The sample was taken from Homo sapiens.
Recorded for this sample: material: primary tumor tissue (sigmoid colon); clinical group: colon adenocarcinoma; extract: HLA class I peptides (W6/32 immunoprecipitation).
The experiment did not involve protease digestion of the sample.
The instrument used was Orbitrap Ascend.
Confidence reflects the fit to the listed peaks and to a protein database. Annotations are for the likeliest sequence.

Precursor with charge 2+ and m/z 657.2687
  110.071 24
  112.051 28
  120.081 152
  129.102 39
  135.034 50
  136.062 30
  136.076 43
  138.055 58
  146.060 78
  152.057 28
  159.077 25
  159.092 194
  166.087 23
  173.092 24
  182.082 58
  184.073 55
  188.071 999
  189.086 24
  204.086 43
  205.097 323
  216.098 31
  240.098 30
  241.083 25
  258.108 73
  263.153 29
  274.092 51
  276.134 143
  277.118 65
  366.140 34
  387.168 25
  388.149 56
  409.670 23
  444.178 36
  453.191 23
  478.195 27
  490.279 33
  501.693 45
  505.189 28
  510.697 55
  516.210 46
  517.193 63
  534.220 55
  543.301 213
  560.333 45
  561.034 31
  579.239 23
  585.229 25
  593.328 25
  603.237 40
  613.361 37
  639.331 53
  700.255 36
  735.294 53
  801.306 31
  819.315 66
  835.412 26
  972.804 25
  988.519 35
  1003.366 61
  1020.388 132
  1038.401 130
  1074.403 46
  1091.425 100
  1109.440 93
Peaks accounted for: y1 (205.097), immonium W (159.092), immonium F (120.081), y2 (276.134), b9-H2O (1020.388), b9 (1038.401), b10-H2O (1091.425), b10 (1109.440), b2 (258.108), b7-NH3 (819.315), internal EF (277.118), b4-NH3 (517.193), b3-NH3 (388.149), b4 (534.220), b6 (735.294), b4-H2O (516.210), b5-H2O (603.237), internal NT (216.098), b2-H2O (240.098), y4 (478.195), b3-H2O (387.168), b2-NH3 (241.083), internal TS (189.086), y5 (579.239)
Peptide call: QEFESNTSDAW (99%)
Elemental formula: C56H76N14O23; Monoisotopic mass: 1312.5208 Da; Precursor error: +1.6 ppm; Protein match: TBC1 domain family member 22A (TBC1D22A, Q8WUA7); Location: 62-72; Taxon: Homo sapiens